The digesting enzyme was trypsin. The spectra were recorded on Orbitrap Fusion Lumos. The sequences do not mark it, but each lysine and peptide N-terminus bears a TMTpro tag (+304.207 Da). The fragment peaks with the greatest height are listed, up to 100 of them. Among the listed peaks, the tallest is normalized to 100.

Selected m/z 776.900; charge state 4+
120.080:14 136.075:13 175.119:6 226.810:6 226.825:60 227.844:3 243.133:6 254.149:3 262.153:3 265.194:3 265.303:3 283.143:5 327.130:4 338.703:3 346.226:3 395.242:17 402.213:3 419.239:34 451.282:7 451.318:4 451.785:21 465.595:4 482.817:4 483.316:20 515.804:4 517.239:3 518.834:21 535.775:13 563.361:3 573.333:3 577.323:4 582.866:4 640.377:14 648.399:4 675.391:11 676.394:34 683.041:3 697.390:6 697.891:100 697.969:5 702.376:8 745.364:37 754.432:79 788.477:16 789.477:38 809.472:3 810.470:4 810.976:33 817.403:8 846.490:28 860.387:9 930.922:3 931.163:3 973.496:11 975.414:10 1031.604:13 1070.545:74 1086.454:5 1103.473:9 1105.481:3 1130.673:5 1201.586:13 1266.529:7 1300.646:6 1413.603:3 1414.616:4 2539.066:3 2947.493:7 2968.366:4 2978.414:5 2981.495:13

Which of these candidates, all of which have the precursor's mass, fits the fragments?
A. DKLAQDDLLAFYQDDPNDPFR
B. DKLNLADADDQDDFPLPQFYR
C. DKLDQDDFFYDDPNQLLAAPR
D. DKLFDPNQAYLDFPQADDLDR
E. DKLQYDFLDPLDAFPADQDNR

The answer is A, DKLAQDDLLAFYQDDPNDPFR. How many b and y ions match? 16 for A, 3 for B, 2 for C, 2 for D and 3 for E.

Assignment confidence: 0.99
What each peak is: {"immonium F": 120.080, "immonium Y": 136.075, "y1": 175.119, "internal DPN": 327.130, "y3-NH3": 402.213, "y3": 419.239, "b3²⁺": 483.316, "y4-NH3": 517.239, "b4²⁺": 518.834, "b5²⁺": 582.866, "b6²⁺": 640.377, "b7²⁺": 697.891, "y6": 745.364, "b8²⁺": 754.432, "b9²⁺": 810.976, "b10²⁺": 846.490, "y7": 860.387, "y8": 975.414, "y9-NH3": 1086.454, "y9": 1103.473, "y10": 1266.529, "y11": 1413.603, "y11+i": 1414.616}
Further peaks fit a co-eluting peptide: SAGGVLIEVMPGVDEAVVER (3+, m/z 777.76): y5 573.333, b4 577.323, b5 676.394, y6 702.376, b6 789.477, y7 817.403, y9 973.496, b8 1031.604, y10 1070.545, b9 1130.673, y11 1201.586, y12 1300.646